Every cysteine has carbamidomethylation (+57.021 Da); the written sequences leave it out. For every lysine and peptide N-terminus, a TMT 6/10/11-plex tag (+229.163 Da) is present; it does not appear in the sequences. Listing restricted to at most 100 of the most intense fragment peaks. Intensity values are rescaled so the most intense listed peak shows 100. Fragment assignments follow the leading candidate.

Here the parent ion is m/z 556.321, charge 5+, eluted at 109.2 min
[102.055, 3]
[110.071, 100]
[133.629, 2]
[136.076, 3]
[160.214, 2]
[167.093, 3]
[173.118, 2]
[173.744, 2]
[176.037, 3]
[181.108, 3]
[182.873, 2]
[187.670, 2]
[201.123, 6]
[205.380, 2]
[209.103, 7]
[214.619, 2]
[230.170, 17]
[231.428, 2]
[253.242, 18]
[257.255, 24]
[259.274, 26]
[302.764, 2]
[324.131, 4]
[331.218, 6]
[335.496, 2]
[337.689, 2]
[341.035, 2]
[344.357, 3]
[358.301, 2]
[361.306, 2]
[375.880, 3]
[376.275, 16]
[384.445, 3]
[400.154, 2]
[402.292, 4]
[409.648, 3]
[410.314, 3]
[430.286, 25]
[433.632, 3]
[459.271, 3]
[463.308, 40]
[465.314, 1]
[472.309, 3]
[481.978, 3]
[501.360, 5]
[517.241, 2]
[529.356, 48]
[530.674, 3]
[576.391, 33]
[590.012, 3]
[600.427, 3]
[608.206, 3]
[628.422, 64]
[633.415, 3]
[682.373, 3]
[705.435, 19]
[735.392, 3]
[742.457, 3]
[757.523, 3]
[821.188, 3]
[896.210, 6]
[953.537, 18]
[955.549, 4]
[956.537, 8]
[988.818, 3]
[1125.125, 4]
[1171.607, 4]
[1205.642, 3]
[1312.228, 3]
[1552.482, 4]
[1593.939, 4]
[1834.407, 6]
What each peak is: [(376.28, "y1"), (463.31, "y2"), (576.39, "y3"), (705.44, "y4"), (956.54, "y7"), (742.46, "y10++"), (1125.13, "y17++"), (331.22, "b1"), (430.29, "b2"), (529.36, "b3"), (628.42, "b4"), (402.29, "a2"), (501.36, "a3"), (600.43, "a4"), (181.11, "int(HA-CO)"), (201.12, "int(LS)"), (209.10, "int(HA)"), (324.13, "int(HAD)"), (472.31, "int(GKG)"), (102.06, "E immonium"), (110.07, "H immonium"), (230.17, "cleaved tag")]
Top candidate: TVVVHADIDDLGKGGHELSK
Assignment confidence: 99%
Intensity explained: 66% | Bond coverage: 10 of 19 | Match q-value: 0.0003 | Neutral mass: 2776.569 Da | Order taken from the database: H5-D10, L11-K13, G14-H16

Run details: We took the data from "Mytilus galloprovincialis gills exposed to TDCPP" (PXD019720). The specimen is from Mytilus galloprovincialis. Digested with trypsin. The measurements were made on LTQ Orbitrap Elite.